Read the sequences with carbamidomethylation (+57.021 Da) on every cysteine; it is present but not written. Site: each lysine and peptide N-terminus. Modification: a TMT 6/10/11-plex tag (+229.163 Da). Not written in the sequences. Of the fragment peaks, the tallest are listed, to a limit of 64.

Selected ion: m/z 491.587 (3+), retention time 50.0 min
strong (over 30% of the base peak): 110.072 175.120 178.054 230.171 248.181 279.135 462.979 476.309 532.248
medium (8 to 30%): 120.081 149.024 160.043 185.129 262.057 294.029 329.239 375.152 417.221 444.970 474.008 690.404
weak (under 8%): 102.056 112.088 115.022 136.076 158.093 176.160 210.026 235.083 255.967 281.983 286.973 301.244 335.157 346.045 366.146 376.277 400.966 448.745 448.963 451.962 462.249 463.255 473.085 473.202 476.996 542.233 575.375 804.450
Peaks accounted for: imm. H 110.07, intact tag 230.17, b2 476.31, y4 532.25, y1 175.12, b1 329.24, b4 690.40, imm. F 120.08, y3 417.22, y5++ 335.16, a1 301.24, imm. R-NH3 112.09, y1-NH3 158.09, b5 804.45, b3 575.38, b6-H2O++ 462.25
Proposed peptide: VFVDNHDNQR
Estimated confidence: high, 99%
Modifications: only the fixed ones | Theoretical neutral mass: 1471.7371 Da | Intensity explained: 50% | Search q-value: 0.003 | Observed mass: 1471.739 Da | Order taken from the database: N8-Q9

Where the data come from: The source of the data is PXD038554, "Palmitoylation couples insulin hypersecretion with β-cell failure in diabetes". The sample was sourced from Mus musculus. Sample details: material: pancreatic islets; extract: acyl-RAC palmitoylated protein enrichment. Proteins were subjected to digestion with trypsin. Acquired on Q Exactive HF.